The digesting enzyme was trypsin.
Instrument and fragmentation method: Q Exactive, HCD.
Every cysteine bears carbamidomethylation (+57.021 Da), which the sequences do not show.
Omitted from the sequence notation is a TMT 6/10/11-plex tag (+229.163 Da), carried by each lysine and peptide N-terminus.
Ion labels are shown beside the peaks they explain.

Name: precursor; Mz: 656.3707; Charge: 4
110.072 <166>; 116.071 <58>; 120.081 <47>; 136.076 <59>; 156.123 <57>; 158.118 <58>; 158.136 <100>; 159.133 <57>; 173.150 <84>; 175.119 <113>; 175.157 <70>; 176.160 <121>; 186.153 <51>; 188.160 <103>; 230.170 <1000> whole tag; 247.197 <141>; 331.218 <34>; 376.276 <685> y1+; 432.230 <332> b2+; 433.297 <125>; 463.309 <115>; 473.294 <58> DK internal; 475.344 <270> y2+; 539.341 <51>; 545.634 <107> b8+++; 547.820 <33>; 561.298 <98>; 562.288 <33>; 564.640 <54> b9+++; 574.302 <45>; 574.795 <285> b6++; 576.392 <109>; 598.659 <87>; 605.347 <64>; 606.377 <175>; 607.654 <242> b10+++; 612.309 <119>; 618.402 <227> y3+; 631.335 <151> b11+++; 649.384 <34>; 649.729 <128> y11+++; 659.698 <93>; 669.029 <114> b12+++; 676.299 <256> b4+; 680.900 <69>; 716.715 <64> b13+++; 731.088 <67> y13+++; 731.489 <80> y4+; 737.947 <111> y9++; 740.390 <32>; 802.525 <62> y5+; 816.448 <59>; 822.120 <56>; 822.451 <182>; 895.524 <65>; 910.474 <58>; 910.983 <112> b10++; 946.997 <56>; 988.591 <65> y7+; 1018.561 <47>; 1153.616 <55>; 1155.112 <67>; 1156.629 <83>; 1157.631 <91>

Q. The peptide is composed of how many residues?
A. 15 residues in total.

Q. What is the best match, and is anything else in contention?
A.
1. SDEDKDKEGEALE[Methyl]VK: 0.90